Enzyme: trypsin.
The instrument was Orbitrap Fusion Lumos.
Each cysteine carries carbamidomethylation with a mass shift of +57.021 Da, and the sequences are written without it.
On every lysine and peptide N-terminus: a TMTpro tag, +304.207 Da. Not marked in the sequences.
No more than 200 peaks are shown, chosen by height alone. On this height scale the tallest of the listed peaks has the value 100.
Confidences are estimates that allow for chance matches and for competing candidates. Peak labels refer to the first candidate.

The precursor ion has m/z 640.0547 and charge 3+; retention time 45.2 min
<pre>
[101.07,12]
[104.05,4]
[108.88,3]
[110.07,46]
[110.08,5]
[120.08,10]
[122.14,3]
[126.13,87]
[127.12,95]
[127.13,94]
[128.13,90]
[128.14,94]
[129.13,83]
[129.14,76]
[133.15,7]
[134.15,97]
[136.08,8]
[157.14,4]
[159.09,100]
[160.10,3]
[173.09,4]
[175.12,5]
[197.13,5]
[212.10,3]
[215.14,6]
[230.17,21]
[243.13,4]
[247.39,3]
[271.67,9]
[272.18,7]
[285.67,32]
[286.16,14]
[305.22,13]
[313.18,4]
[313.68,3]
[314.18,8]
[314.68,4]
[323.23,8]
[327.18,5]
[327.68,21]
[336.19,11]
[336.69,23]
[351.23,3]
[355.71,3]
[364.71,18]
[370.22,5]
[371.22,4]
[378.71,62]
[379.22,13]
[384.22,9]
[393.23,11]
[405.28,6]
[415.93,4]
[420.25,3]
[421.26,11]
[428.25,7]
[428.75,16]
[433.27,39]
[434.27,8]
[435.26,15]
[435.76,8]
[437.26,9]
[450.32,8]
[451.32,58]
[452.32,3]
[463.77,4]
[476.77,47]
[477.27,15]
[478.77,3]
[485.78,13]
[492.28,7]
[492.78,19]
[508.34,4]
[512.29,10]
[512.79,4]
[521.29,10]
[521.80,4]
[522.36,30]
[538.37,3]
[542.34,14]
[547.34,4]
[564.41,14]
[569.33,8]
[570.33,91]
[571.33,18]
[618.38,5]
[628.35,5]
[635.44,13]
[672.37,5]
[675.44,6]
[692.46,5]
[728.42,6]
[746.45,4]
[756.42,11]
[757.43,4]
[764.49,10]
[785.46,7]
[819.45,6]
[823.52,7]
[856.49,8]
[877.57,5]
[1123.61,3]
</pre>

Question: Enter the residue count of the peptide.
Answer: The peptide is 11 residues long.

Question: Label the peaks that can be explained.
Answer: {"159.09": "W immonium", "134.15": "tag reporter", "127.12": "tag reporter", "128.14": "tag reporter", "127.13": "tag reporter", "570.33": "b2", "128.13": "tag reporter", "126.13": "tag reporter", "129.13": "tag reporter", "129.14": "tag reporter", "378.71": "b3^2", "451.32": "y1", "476.77": "b5-18^2", "110.07": "H immonium", "433.27": "b1", "285.67": "b2^2", "522.36": "y2", "435.26": "b4^2", "477.27": "b5-18^2 iso1", "542.34": "a2", "485.78": "b5^2", "305.22": "cleaved tag", "635.44": "y3", "101.07": "Q immonium", "756.42": "b3", "521.29": "b6^2", "512.29": "b6-18^2", "764.49": "y4", "435.76": "b4^2 iso1", "133.15": "tag reporter", "728.42": "a3", "405.28": "a1", "215.14": "internal-IT", "877.57": "y5", "197.13": "internal-IT-18", "173.09": "internal-TA", "512.79": "b6-18^2 iso1", "521.80": "b6^2 iso1", "757.43": "b3 iso1", "243.13": "internal-LE", "452.32": "y1 iso1", "160.10": "W immonium iso1"}

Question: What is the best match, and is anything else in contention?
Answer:
#1 QHWITALELAK: secure, 99%

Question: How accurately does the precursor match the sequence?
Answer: The calculated m/z equals 640.0517; accordingly, the error equals +4.7 ppm.